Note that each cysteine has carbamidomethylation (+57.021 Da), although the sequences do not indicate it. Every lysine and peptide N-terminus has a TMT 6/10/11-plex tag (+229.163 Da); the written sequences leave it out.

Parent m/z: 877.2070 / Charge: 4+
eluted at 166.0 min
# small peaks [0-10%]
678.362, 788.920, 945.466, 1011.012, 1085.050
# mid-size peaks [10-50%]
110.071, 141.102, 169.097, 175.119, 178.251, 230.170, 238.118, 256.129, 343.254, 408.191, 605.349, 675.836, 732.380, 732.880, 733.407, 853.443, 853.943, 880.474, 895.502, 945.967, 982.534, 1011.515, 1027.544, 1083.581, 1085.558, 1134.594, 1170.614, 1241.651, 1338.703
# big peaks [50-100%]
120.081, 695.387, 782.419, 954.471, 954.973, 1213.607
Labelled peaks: 175.12 is y1 +R, 695.39 is y5, 782.42 is y6 +S, 895.50 is y7 +L, 982.53 is y8 +S, 1083.58 is y9 +T, 1170.61 is y10 +S, 1241.65 is y11 +A, 1338.70 is y12 +P, 343.25 is b1 +L, 605.35 is b3 +FD, 733.41 is b4 +Q, 880.47 is b5 +F, 1027.54 is b6 +F, 1213.61 is b8 +GE, 675.84 is b9(2+) +H, 732.38 is b10(2+) +L, 788.92 is b11(2+) +L, 853.44 is b12(2+) +E, 954.47 is b14(2+) +SD, 1011.01 is b15(2+) +L, 678.36 is y5-NH3, 945.47 is b14-H2O(2+), 945.97 is b14-NH3(2+), 141.10 is int PA-CO, 169.10 is int PA, 238.12 is int PAS-H2O, 256.13 is int PAS, 408.19 is int PFY, 110.07 is immonium H, 120.08 is immonium F, 230.17 is whole tag, 732.88 is b10(2+) isotope, 954.97 is b14(2+) isotope
Match: LFDQFFGEHLLESDLFPASTSLSPFYLR
Est. probability: 90%
Formula: C164[13C]4H242N35[15N]O46
Calculated mass: 3504.7808 Da
Share of listed intensity explained: 89%
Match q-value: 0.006
Organism: Bos taurus
Neutral mass: 3504.799 Da

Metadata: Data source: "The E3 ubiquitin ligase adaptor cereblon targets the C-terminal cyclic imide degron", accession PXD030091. Species listed for the study: Homo sapiens and Bos taurus. Experimental condition: material: eye lens; extract: tryptic peptides, high-pH reversed-phase fraction; fraction: 4. The proteins underwent trypsin digestion. The peptide ions were fragmented by HCD; the mass spectrometer was Orbitrap Fusion Lumos.